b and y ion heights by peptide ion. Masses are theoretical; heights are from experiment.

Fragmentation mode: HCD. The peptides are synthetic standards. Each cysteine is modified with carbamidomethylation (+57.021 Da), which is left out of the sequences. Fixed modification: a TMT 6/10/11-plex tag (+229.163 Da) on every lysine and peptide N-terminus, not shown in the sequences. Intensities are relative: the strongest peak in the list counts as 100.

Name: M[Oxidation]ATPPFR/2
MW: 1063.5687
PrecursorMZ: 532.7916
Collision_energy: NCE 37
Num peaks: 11
175.119 100 y1
322.187 2 y2
377.206 9 b1
419.240 3 y3
448.243 6 b2
516.293 51 y4
549.290 24 b3
617.341 9 y5
688.378 27 y6
743.396 3 b5
890.464 2 b6

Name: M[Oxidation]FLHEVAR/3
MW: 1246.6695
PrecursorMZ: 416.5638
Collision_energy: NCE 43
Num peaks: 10
175.119 80 y1
246.156 22 y2
306.167 24 y5++
345.224 59 y3
377.206 63 b1
474.267 100 y4
524.274 24 b2
611.326 27 y5
637.358 7 b3
724.410 2 y6

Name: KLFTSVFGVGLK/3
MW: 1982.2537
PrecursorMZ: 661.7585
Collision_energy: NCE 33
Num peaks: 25
294.218 6 b1++
350.760 6 b2++
376.276 39 y1
424.294 24 b3++
425.273 9 y6++
474.818 24 b4++
489.360 17 y2
518.334 65 b5++
546.381 95 y3
567.868 100 b6++
641.402 88 b7++
645.450 23 y4
669.913 83 b8++
702.471 70 y5
719.447 48 b9++
747.958 33 b10++
804.500 7 b11++
847.581 4 b3
849.540 52 y6
948.608 6 y7
1035.660 10 b5
1134.729 8 b6
1136.688 5 y9
1283.756 4 y10
1338.819 3 b8

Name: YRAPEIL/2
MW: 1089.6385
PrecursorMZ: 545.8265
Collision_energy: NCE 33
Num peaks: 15
132.102 12 y1
245.186 13 y2
359.216 3 b4++
374.229 2 y3
393.234 4 b1
423.737 100 b5++
471.281 7 y4
480.279 34 b6++
542.318 3 y5
549.335 5 b2
620.372 4 b3
698.420 3 y6
717.424 3 b4
846.467 12 b5
959.551 3 b6

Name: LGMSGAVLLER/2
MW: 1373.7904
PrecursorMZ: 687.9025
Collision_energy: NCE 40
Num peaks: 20
175.119 100 y1
304.162 9 y2
343.254 41 b1
400.276 24 b2
417.246 7 y3
530.330 8 y4
531.316 13 b3
618.348 7 b4
629.398 3 y5
675.370 29 b5
700.435 3 y6
746.407 73 b6
757.457 8 y7
844.489 14 y8
845.475 64 b7
958.559 24 b8
975.529 5 y9
1032.551 37 y10
1071.643 5 b9
1200.686 10 b10

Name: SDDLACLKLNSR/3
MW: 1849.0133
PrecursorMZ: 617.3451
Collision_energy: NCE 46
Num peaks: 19
175.119 42 y1
262.151 10 y2
317.202 10 b1
376.194 10 y3
432.229 31 b2
480.314 2 y6++
489.278 10 y4
547.256 100 b3
560.329 2 y7++
652.390 8 y9++
660.340 36 b4
681.379 5 b8++
731.377 25 b5
838.458 4 b11++
846.536 4 y5
891.408 17 b6
1004.492 6 b7
1119.651 5 y7
1190.688 6 y8

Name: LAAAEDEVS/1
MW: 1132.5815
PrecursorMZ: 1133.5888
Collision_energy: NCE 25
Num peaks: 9
343.254 24 b1
414.291 25 b2
485.328 31 b3
556.366 28 b4
685.408 34 b5
791.342 2 y8
800.435 65 b6
929.478 72 b7
1028.546 100 b8

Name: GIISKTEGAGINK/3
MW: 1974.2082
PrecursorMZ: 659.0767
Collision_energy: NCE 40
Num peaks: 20
287.192 69 b1
376.276 100 y1
400.276 75 b2
479.328 15 b5++
490.319 54 y2
513.360 47 b3
529.852 18 b6++
594.374 37 b7++
600.392 25 b4
603.403 14 y3
622.884 21 b8++
658.403 67 b9++
660.424 44 y4
686.914 56 b10++
731.461 24 y5
731.935 26 y10++
743.456 21 b11++
788.483 89 y6
917.525 24 y7
1018.573 29 y8

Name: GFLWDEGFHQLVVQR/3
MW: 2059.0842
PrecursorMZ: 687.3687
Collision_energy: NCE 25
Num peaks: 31
175.119 18 y1
303.178 11 y2
402.246 23 y3
434.260 3 b2
440.262 64 y7++
501.314 27 y4
513.796 12 y8++
542.307 47 y9++
547.344 13 b3
606.828 100 y10++
614.398 46 y5
659.825 52 b9++
664.341 9 y11++
723.854 60 b10++
733.423 11 b4
742.457 67 y6
757.381 4 y12++
780.396 38 b11++
813.923 3 y13++
829.930 31 b12++
848.450 83 b5
879.516 36 y7
943.494 13 b14++
977.493 23 b6
1026.584 3 y8
1034.514 24 b7
1083.606 4 y9
1181.583 38 b8
1212.648 2 y10
1318.642 2 b9
1327.675 2 y11